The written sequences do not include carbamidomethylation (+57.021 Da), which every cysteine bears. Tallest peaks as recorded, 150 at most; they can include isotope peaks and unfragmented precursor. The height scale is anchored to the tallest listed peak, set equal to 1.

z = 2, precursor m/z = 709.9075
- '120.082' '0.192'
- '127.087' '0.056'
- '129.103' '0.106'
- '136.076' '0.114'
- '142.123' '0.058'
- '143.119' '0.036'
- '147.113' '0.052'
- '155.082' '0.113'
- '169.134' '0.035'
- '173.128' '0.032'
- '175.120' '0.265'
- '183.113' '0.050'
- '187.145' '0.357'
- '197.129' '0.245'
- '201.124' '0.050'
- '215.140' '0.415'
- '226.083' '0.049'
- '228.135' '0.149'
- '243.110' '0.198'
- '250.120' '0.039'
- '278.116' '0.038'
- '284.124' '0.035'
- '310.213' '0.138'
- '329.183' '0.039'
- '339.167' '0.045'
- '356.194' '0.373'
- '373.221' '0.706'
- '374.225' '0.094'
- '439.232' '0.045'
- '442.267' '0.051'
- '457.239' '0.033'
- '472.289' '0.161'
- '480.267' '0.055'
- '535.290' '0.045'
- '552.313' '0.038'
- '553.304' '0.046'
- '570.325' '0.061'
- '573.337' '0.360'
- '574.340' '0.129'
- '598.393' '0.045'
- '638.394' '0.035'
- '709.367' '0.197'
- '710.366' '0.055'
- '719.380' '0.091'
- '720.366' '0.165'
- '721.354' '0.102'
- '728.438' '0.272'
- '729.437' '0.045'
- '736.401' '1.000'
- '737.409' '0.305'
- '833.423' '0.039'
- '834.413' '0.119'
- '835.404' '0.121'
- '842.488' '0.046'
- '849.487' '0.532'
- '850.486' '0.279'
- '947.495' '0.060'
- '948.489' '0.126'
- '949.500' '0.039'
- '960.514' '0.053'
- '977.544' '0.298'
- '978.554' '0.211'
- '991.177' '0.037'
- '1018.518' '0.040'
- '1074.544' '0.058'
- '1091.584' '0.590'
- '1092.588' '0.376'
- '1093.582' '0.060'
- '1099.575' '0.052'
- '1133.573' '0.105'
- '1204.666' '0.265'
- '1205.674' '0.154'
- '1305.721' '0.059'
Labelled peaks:
y1	175.120
y3	373.221
y4	472.289
y5	573.337
y6	736.401
y7	849.487
y8	977.544
y9	1091.584
y10	1204.666
y11	1305.721
b2	215.140
b4	442.267
b5	570.325
y3-NH3	356.194
y6-NH3	719.380
y8-NH3	960.514
y8-H2O++	480.267
b2-H2O	197.129
b3-H2O	310.213
b5-H2O	552.313
b5-NH3	553.304
a2	187.145
internal TV-CO	173.128
internal TV-H2O	183.113
internal TV	201.124
internal IN	228.135
internal NQ	243.110
internal TIN	329.183
internal TINQ	457.239
imm. Y	136.076
y3 isotope	374.225
y5 isotope	574.340
y6 isotope	737.409
y7 isotope	850.486
y8 isotope	978.554
y9 isotope	1092.588
y9 2nd isotope	1093.582
y10 isotope	1205.674
Proposed peptide: ITINQLYTVPTR
P(correct): 0.99
Could also be: none close
Molecular formula: C64H107N17O19
Monoisotopic mass: 1417.7929 Da
Precursor error: +5.3 ppm
Intensity explained: 76%
Cleavages seen: 10 of 11
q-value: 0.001
Neutral mass: 1417.800 Da
Termini: one end was not made by the enzyme
Order taken from the database: P10-T11

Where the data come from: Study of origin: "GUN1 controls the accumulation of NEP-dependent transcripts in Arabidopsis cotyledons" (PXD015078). The sample under study is from Arabidopsis thaliana. Conditions of this sample: strain: Col-0; genotype: wild type; material: seedlings (cotyledons); treatment: lincomycin; time: 6 days after sowing; extract: soluble protein fraction. Proteins were subjected to digestion with trypsin. Tandem mass spectra were obtained on Q Exactive.